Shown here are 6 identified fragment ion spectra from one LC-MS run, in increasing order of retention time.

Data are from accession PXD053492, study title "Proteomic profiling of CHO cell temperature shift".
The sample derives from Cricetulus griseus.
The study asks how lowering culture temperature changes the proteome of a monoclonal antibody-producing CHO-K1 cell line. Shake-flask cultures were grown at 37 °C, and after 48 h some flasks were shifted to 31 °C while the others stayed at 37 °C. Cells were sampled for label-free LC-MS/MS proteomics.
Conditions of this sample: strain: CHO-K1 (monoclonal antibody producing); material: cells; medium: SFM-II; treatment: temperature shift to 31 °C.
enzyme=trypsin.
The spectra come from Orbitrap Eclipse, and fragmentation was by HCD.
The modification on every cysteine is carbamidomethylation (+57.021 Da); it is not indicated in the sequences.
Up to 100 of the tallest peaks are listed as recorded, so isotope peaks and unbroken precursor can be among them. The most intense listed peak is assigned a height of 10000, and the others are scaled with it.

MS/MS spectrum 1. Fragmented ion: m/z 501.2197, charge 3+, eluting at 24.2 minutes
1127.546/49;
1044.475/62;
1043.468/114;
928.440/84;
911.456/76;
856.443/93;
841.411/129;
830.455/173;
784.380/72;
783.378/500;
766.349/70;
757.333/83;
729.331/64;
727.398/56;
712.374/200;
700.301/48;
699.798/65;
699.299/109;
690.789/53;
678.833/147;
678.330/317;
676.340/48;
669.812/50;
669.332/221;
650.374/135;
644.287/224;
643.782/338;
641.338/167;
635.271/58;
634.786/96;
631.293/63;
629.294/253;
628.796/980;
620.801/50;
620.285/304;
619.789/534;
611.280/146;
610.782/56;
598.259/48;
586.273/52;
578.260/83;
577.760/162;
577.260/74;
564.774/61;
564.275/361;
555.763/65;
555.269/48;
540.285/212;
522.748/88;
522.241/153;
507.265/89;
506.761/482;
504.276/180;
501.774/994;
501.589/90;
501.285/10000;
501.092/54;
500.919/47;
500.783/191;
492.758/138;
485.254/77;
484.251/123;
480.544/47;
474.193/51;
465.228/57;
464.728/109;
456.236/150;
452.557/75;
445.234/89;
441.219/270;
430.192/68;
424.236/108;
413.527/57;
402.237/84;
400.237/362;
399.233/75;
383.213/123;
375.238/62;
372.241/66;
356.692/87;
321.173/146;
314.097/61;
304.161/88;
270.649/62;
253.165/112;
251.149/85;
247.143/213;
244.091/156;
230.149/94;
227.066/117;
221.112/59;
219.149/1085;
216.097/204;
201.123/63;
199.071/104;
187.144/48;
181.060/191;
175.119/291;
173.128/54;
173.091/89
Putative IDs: {"SQDQDSEAHELSR": 0.99}
Bond coverage: 10 of 12
Observed mass: 1500.637 Da
Peak identities: y(1) (175.119), b(2)-NH3 (199.071), b(2) (216.097), b(3)-NH3 (314.097), y(5)++ (321.173), y(6)++ (356.692), y(3) (375.238), y(8)++ (464.728), y(8)++ iso1 (465.228), y(4) (504.276), y(9)++ (522.241), y(9)++ iso1 (522.748), y(10)-H2O++ (577.260), y(10)-NH3++ (577.760), y(10)-NH3++ iso1 (578.260), y(10)++ (586.273), y(11)-H2O++ (634.786), y(11)-NH3++ (635.271), y(5) (641.338), y(11)++ (643.782), y(11)++ iso1 (644.287), y(12)-NH3++ (699.299), y(12)-NH3++ iso1 (699.798), y(12)-NH3++ iso2 (700.301), y(6) (712.374), y(7) (841.411), y(8) (928.440), y(9) (1043.468), y(9) iso1 (1044.475)
Probable co-eluting peptide: FVEDTKNEVHER, 3+, precursor 501.58. Ions: b(2) (247.143), y(2) (304.161), y(3) (441.219), y(5) (669.332), y(6) (783.378), y(9) (1127.546)

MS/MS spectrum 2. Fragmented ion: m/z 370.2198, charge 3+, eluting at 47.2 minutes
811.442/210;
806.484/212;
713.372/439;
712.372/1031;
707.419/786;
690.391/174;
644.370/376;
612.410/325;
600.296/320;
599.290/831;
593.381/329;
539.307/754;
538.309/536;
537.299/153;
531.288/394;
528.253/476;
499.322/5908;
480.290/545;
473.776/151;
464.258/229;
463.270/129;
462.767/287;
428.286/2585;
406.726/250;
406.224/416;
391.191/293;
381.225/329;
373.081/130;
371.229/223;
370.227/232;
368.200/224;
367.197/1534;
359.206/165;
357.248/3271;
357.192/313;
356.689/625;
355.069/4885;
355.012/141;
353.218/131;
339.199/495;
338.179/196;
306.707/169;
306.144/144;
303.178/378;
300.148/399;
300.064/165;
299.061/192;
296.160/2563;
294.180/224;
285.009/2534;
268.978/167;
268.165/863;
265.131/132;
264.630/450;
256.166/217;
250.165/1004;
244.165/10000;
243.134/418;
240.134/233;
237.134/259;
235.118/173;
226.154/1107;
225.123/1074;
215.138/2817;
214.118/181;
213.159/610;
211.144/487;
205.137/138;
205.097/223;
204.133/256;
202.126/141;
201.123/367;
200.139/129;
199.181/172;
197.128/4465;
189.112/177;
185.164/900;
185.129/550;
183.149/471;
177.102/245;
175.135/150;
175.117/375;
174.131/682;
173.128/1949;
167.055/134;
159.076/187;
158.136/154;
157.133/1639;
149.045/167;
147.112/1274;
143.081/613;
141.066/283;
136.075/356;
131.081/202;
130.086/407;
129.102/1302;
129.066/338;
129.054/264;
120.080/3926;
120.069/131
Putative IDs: {"ALIVLAHSER": 0.90}
Bond coverage: 7 of 9
Observed mass: 1107.638 Da
Peak identities: a(2) (157.133), a(2) iso1 (158.136), y(1) (175.117), b(2) (185.129), y(4)++ (264.630), y(4)++ iso1 (265.131), y(5)++ (300.148), y(6)++ (356.689), y(6)++ iso1 (357.192), y(3) (391.191), y(7)++ (406.224), y(7)++ iso1 (406.726), y(8)++ (462.767), y(8)++ iso1 (463.270), y(4) (528.253), y(5) (599.290), y(5) iso1 (600.296), y(6) (712.372), y(6) iso1 (713.372), y(7) (811.442)

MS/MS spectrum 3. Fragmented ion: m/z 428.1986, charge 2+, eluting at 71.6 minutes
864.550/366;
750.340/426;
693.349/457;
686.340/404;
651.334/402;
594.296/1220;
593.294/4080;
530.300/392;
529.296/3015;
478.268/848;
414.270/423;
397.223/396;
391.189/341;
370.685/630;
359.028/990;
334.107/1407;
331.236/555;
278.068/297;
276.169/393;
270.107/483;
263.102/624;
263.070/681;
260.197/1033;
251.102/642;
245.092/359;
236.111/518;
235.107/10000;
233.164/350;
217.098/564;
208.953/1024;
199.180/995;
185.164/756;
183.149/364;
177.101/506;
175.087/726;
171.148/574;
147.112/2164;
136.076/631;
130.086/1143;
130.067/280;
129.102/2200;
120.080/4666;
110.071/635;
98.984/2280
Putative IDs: {"DFDM(ox)ALK": 0.99}
Bond coverage: 6 of 6
Observed mass: 854.383 Da
Peak identities: F immonium (120.080), y(1)-H2O (129.102), y(1)-NH3 (130.086), y(1) (147.112), a(2) (235.107), a(2) iso1 (236.111), b(2)-H2O (245.092), y(2) (260.197), DM(ox) internal (263.070), b(2) (263.102), y(3) (331.236), DM(ox)A internal (334.107), y(6)++ (370.685), y(4)-CH4SO (414.270), y(4) (478.268), y(5)-CH4SO (529.296), y(5)-CH4SO iso1 (530.300), y(5) (593.294), y(5) iso1 (594.296)

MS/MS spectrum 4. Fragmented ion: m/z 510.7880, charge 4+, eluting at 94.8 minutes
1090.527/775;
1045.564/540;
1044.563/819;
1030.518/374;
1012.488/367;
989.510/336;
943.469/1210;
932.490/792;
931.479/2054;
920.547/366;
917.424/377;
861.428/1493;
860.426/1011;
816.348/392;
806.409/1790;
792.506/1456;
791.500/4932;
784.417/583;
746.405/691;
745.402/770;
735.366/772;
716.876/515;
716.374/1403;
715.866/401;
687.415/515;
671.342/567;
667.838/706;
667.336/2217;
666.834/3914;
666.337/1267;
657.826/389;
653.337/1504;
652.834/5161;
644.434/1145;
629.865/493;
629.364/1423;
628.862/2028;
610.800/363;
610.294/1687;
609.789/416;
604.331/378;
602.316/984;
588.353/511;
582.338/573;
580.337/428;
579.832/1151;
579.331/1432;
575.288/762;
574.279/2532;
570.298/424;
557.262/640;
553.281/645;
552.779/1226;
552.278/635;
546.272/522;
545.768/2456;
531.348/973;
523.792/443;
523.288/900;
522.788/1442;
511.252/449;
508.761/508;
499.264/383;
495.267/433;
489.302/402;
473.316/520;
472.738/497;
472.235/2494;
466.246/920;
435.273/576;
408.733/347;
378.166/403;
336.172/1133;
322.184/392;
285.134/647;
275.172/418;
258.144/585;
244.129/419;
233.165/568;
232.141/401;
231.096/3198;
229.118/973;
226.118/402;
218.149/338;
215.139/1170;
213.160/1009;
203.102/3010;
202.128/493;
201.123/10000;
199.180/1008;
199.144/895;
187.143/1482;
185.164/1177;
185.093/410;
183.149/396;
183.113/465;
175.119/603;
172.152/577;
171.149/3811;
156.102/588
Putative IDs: {"TKTENPLVLIDEVDKIGR": 0.99}
Bond coverage: 13 of 17
Observed mass: 2039.123 Da
Peak identities: y(1) (175.119), y(2) (232.141), b(6)++ (336.172), y(7)++ (408.733), y(8)++ (466.246), y(4) (473.316), y(9)++ (522.788), y(9)++ iso1 (523.288), y(9)++ iso2 (523.792), b(5)-NH3 (557.262), b(5) (574.279), y(10)++ (579.331), y(10)++ iso1 (579.832), y(10)++ iso2 (580.337), y(5) (588.353), y(16)+++ (604.331), y(11)++ (628.862), y(11)++ iso1 (629.364), y(11)++ iso2 (629.865), b(6) (671.342), y(6) (687.415), b(7) (784.417), y(8) (931.479), y(8) iso1 (932.490), y(9) (1044.563), y(9) iso1 (1045.564)
Probable co-eluting peptide: DITLFHAMDTLQK, 3+, precursor 511.60. Ions: b(2) (229.118), y(2) (275.172), y(4) (489.302), y(6) (735.366), y(7) (806.409), y(8) (943.469)

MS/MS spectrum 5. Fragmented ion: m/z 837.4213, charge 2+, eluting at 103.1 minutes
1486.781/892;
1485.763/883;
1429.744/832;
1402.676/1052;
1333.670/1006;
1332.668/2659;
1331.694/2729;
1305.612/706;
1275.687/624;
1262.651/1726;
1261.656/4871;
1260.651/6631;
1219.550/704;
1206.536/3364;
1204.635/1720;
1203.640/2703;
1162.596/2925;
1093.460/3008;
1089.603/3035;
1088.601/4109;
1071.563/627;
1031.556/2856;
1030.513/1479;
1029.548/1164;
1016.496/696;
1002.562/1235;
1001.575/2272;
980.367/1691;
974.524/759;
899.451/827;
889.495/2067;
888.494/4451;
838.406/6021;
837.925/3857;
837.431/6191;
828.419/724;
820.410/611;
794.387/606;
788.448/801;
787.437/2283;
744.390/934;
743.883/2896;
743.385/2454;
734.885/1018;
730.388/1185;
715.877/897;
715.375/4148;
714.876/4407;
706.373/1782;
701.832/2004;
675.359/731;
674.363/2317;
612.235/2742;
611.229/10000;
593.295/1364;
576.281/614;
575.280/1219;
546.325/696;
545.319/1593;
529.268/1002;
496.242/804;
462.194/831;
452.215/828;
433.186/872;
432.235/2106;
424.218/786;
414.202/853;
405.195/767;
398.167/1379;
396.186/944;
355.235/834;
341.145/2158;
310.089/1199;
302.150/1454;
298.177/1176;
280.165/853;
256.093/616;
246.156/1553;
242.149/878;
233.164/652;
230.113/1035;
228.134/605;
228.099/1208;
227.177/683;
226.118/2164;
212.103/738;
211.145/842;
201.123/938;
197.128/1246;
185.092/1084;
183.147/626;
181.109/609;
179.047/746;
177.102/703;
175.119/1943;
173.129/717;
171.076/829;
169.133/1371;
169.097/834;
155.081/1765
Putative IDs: {"STGPAGDSLTLELWAR": 0.99}
Bond coverage: 14 of 15
Observed mass: 1672.828 Da
Peak identities: b(2)-H2O (171.076), y(1) (175.119), GPA internal (226.118), b(3)-H2O (228.099), y(2) (246.156), PAGD internal (341.145), b(5)-H2O (396.186), b(5) (414.202), y(3) (432.235), y(4) (545.319), y(4) iso1 (546.325), y(5) (674.363), y(13)-NH3++ (706.373), y(13)++ (714.876), y(13)++ iso1 (715.375), y(13)++ iso2 (715.877), y(14)-NH3++ (734.885), y(14)++ (743.385), y(14)++ iso1 (743.883), y(14)++ iso2 (744.390), y(6) (787.437), y(6) iso1 (788.448), prec-H2O++ (828.419), prec++ (837.431), y(7) (888.494), y(7) iso1 (889.495), y(8) (1001.575), y(9) (1088.601), y(9) iso1 (1089.603), y(10) (1203.640), y(10) iso1 (1204.635), y(11) (1260.651), y(11) iso1 (1261.656), y(11) iso2 (1262.651), y(12) (1331.694), y(14) (1485.763)

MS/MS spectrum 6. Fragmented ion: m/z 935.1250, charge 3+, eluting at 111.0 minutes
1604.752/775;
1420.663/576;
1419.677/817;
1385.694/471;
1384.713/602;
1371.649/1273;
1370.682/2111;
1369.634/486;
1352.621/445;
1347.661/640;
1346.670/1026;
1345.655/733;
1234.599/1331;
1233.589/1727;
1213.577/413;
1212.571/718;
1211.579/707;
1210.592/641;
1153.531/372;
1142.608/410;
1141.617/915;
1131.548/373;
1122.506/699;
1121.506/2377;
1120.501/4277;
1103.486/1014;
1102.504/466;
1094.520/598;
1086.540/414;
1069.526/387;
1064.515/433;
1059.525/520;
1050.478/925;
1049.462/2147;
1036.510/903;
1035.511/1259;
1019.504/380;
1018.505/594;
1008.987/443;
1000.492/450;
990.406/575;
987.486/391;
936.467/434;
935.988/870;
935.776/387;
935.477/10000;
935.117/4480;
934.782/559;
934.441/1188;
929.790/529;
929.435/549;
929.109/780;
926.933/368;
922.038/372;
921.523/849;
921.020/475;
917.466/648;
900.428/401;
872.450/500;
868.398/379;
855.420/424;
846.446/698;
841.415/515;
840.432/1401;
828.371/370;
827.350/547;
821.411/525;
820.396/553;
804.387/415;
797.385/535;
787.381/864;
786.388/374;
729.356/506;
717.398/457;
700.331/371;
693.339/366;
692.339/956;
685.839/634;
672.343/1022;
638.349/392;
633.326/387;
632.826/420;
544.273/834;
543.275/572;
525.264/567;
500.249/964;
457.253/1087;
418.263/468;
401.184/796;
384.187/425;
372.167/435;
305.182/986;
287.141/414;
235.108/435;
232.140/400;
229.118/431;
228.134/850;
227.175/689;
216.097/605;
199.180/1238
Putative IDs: {"IIDNSISQNTLGQWIADNQNCLGTK": 0.99}
Bond coverage: 13 of 24
Observed mass: 2802.353 Da
Peak identities: a(2) (199.180), b(2) (227.175), y(3) (305.182), GQW internal (372.167), y(4) (418.263), b(5)-H2O (525.264), b(5) (543.275), b(6)-H2O (638.349), y(6) (692.339), y(6) iso1 (693.339), y(7) (820.396), y(9) (1049.462), b(10)-NH3 (1069.526), b(10) (1086.540), y(10)-H2O (1102.504), y(10)-NH3 (1103.486), y(10) (1120.501), y(10) iso1 (1121.506), y(10) iso2 (1122.506), y(11) (1233.589), y(11) iso1 (1234.599), y(24)++ (1345.655), b(13) (1384.713), y(12) (1419.677), y(14) (1604.752)